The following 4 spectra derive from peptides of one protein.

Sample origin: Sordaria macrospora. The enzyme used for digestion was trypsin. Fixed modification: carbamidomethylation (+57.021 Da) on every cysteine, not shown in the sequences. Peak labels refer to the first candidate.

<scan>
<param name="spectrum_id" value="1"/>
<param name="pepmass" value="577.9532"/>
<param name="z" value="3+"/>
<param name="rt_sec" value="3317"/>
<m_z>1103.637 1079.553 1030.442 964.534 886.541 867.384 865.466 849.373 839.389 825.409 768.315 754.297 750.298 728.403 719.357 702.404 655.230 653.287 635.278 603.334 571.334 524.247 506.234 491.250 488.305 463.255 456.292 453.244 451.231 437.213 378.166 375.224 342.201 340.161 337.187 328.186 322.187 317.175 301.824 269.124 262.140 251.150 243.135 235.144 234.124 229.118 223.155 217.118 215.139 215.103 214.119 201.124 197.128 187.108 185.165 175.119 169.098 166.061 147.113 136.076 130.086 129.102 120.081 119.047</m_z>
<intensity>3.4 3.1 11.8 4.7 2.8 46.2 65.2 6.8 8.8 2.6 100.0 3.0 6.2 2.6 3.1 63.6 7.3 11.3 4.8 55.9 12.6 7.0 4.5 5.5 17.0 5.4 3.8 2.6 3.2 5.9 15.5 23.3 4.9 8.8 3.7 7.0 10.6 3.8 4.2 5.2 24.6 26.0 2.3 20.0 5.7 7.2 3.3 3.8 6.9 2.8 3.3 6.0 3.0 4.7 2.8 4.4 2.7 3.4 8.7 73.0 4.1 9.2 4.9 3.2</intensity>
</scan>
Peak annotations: 147.113 y1 +K; 262.140 y2 +D; 375.224 y3 +L; 488.305 y4 +I; 603.334 y5 +D; 702.404 y6 +V; 865.466 y7 +Y; 964.534 y8 +V; 1079.553 y9 +D; 251.150 b2 +LH; 322.187 b3 +A; 437.213 b4 +D; 524.247 b5 +S; 653.287 b6 +E; 768.315 b7 +D; 867.384 b8 +V; 1030.442 b9 +Y; 129.102 y1-H2O; 130.086 y1-NH3; 506.234 b5-H2O; 635.278 b6-H2O; 750.298 b7-H2O; 849.373 b8-H2O; 223.155 a2; 839.389 a8; 187.108 int(DV-CO); 201.124 int(DI-CO); 215.103 int(DV); 229.118 int(DI); 328.186 int(VDI); 342.201 int(DIL); 378.166 int(DVY); 491.250 int(YVDI); 136.076 Imm-Y
Putative peptide: LHADSEDVYVDILDK, probability 0.99

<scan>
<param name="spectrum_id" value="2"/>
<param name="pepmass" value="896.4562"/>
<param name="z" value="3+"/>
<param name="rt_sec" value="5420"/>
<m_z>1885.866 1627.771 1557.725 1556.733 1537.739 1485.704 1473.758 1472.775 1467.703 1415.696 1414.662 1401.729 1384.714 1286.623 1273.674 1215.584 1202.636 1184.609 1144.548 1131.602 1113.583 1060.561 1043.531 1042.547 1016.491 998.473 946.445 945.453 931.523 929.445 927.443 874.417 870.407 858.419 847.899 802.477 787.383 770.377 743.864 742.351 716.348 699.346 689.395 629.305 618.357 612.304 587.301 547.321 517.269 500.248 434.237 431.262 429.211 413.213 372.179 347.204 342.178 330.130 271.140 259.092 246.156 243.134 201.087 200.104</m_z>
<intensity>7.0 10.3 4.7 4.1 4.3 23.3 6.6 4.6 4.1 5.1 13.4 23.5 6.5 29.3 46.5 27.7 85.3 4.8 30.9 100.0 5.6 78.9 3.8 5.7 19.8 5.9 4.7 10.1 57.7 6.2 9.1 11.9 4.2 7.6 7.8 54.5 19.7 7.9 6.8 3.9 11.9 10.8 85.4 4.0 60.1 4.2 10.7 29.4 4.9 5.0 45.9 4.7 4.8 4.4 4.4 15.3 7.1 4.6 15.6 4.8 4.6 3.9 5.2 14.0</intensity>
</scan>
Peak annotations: 246.156 y2 +AR; 347.204 y3 +T; 434.237 y4 +S; 547.321 y5 +L; 618.357 y6 +A; 689.395 y7 +A; 802.477 y8 +I; 931.523 y9 +E; 1060.561 y10 +E; 1131.602 y11 +A; 1202.636 y12 +A; 1273.674 y13 +A; 1401.729 y14 +Q; 1472.775 y15 +A; 587.301 b5; 716.348 b6 +E; 787.383 b7 +A; 874.417 b8 +S; 945.453 b9 +A; 1016.491 b10 +A; 1144.548 b11 +Q; 1215.584 b12 +A; 1286.623 b13 +A; 1485.704 b15 +QA; 1885.866 b19; 1042.547 y10-H2O; 1043.531 y10-NH3; 1113.583 y11-H2O; 1384.714 y14-NH3; 927.443 b9-H2O; 998.473 b10-H2O; 1467.703 b15-H2O; 870.407 b18-NH3++; 200.104 int(AQ); 201.087 int(EA); 243.134 int(EL); 259.092 int(EE); 271.140 int(AAQ); 330.130 int(AEE); 342.178 int(AAQA); 372.179 int(EEL)
Putative peptide: SKEELEASAAQAAQAAAEEIAALSTAR, probability 0.99

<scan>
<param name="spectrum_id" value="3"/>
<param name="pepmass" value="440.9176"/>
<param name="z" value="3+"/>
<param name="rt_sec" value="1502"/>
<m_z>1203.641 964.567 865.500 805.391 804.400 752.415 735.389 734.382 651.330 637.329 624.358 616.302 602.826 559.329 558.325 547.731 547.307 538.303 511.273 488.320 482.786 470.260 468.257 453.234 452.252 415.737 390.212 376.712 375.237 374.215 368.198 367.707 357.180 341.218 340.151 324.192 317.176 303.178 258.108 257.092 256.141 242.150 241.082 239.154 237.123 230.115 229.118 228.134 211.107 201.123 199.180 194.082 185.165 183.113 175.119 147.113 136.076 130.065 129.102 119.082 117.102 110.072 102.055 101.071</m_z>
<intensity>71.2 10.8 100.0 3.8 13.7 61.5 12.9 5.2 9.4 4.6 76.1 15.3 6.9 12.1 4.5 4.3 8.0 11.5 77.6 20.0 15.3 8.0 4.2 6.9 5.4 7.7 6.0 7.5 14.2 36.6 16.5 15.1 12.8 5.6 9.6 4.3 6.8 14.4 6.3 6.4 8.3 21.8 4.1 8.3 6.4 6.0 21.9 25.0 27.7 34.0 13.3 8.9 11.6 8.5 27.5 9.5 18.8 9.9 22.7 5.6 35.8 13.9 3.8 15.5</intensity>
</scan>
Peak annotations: 175.119 y1 +R; 303.178 y2 +Q; 374.215 y3 +A; 511.273 y4 +H; 256.141 y4++; 624.358 y5 +L; 752.415 y6 +Q; 376.712 y6++; 865.500 y7 +L; 964.567 y8 +V; 482.786 y8++; 547.307 y9++ +E; 228.134 b2 +VQ; 357.180 b3 +E; 735.389 y6-NH3; 368.198 y6-NH3++; 538.303 y9-H2O++; 602.826 y10-NH3++; 211.107 b2-NH3; 340.151 b3-NH3; 201.123 int(EV-CO); 229.118 int(EV); 230.115 int(QE-CO); 242.150 int(LQ); 258.108 int(QE); 341.218 int(VLQ); 470.260 int(QEVL); 101.071 Imm-Q; 102.055 Imm-E; 110.072 Imm-H
Putative peptide: VQEVLQLHAQR, probability 0.99

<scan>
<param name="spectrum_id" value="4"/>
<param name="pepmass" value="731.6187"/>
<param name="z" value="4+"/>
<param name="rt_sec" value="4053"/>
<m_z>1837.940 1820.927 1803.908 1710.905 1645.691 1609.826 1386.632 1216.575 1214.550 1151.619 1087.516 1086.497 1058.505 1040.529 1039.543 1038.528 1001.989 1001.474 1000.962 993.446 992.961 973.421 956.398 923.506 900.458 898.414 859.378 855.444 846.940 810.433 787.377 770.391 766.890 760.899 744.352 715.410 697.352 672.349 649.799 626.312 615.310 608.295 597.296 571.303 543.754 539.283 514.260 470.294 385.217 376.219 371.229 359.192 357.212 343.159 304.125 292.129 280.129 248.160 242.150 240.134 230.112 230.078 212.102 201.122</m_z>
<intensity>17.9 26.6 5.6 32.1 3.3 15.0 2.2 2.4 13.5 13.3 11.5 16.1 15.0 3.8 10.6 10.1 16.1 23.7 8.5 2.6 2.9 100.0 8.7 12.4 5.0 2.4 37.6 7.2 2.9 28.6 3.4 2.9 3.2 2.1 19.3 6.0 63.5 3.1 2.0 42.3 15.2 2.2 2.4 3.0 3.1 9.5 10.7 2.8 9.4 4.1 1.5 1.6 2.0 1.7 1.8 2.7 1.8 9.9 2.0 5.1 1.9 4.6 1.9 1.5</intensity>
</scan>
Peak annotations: 248.160 y2 +TK; 376.219 y3 +Q; 539.283 y4 +Y; 626.312 y5 +S; 697.352 y6 +A; 810.433 y7 +L; 923.506 y8 +I; 1038.528 y9 +D; 1151.619 y10 +L; 855.444 y15++; 1837.940 y16 +Q; 770.391 y20+++; 385.217 b3 +RLD; 514.260 b4 +E; 615.310 b5 +T; 744.352 b6 +E; 859.378 b7 +D; 973.421 b8 +N; 1086.497 b9 +L; 543.754 b9++; 1214.550 b10 +Q; 1386.632 b12 +TA; 1000.962 b17++; 359.192 y3-NH3; 608.295 y5-H2O; 760.899 y13-NH3++; 846.940 y15-NH3++; 1820.927 y16-NH3; 597.296 b5-H2O; 956.398 b8-NH3; 649.799 b11-NH3++; 1058.505 a9; 212.102 int(QT-H2O); 230.078 int(DN); 230.112 int(QT); 242.150 int(LQ); 292.129 int(YQ); 343.159 int(DNL); 357.212 int(KLD); 371.229 int(EKL); 470.294 int(KLDI)
Putative peptide: RLDETEDNLQTAEEKLDILASYQTK, probability 0.99

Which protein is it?
MEI5 protein (SMACR_08410, A0A8S8ZLR3).

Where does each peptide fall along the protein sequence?
VQEVLQLHAQR (153-163), SKEELEASAAQAAQAAAEEIAALSTAR (278-304), RLDETEDNLQTAEEKLDILASYQTK (436-460), LHADSEDVYVDILDK (461-475).

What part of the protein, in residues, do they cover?
Coverage 9% (78/880 residues).